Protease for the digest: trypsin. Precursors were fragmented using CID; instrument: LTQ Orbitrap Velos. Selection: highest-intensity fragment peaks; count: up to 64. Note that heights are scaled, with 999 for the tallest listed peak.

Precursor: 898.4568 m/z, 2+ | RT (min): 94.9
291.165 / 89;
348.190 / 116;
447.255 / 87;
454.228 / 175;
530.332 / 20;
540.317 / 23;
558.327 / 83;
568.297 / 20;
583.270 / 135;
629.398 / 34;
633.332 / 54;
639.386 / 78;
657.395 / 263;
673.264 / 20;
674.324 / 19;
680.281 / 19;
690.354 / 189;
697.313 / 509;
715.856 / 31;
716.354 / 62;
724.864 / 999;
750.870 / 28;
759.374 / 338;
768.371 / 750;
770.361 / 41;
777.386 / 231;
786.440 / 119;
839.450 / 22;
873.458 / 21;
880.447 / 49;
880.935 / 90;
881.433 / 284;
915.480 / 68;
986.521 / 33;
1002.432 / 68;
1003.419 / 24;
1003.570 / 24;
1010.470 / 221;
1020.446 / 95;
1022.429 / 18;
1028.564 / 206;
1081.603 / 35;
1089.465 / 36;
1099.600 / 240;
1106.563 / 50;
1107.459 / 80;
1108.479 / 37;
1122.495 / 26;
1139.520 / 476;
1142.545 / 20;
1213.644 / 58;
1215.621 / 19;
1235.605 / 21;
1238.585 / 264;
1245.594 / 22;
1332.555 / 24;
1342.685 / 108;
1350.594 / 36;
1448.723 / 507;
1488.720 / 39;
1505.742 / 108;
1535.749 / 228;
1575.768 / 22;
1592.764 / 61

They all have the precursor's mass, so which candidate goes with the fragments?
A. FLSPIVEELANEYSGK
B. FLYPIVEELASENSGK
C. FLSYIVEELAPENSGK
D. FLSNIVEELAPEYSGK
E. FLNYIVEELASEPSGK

A; FLSPIVEELANEYSGK. b and y ions that find a matching peak: 21 for A, 5 for B, 8 for C, 12 for D and 5 for E.

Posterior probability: 0.99
Ion assignments: 291.17 is y3, 348.19 is b3, 454.23 is y4, 530.33 is a5, 540.32 is b5-H2O, 558.33 is b5, 568.30 is PIVEE internal, 583.27 is y5, 629.40 is a6, 639.39 is b6-H2O, 657.40 is b6, 680.28 is y6-NH3, 697.31 is y6, 715.86 is y13-H2O++, 716.35 is y13-NH3++, 724.86 is y13++, 759.37 is y14-H2O++, 786.44 is b7, 881.43 is y8, 915.48 is b8, 1010.47 is y9, 1028.56 is b9, 1099.60 is b10, 1122.50 is y10-NH3, 1139.52 is y10, 1213.64 is b11, 1238.59 is y11, 1342.69 is b12, 1448.72 is y13, 1488.72 is b13-NH3, 1505.74 is b13, 1535.75 is y14